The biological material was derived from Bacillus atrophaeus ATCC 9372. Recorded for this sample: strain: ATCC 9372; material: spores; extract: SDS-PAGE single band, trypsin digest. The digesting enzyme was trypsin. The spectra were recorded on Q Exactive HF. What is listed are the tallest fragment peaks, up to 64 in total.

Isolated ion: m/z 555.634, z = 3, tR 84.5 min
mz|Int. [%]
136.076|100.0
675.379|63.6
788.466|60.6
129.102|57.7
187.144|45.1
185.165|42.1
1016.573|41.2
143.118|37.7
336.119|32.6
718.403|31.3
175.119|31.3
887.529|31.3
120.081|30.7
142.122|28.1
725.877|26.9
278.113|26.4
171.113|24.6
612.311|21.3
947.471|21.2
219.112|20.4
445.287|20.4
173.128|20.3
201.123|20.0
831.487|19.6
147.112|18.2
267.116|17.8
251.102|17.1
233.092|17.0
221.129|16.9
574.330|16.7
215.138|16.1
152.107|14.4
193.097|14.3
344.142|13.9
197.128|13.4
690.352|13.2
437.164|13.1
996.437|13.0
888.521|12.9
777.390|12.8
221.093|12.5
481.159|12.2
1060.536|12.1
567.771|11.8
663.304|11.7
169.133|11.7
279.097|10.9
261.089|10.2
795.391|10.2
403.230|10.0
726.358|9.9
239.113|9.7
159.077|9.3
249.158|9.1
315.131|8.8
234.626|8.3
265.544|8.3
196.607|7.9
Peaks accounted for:
m/z 175.119: y(1) +R
m/z 445.287: y(4) +AAK
m/z 574.330: y(5) +E
m/z 675.379: y(6) +T
m/z 788.466: y(7) +I
m/z 887.529: y(8) +V
m/z 1016.573: y(9) +E
m/z 725.877: y(13)²⁺
m/z 215.138: b(2) +LT
m/z 197.128: b(2)-H2O
m/z 187.144: a(2)
m/z 336.119: GYD internal
m/z 344.142: DVE internal
m/z 437.164: TGYD internal
m/z 136.076: imm. Y
ID: LTGYDVEVITEAAKR 99%
Mods: none | Elemental formula: C73H121N19O25 | Intensity explained: 41% | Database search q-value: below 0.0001 | Protein: Cystine ABC transporter (Substrate-binding lipoprotein) (BATR1942_20480, A0ABM5M4V6) | Location: 68-82 | Measured neutral mass: 1663.880 Da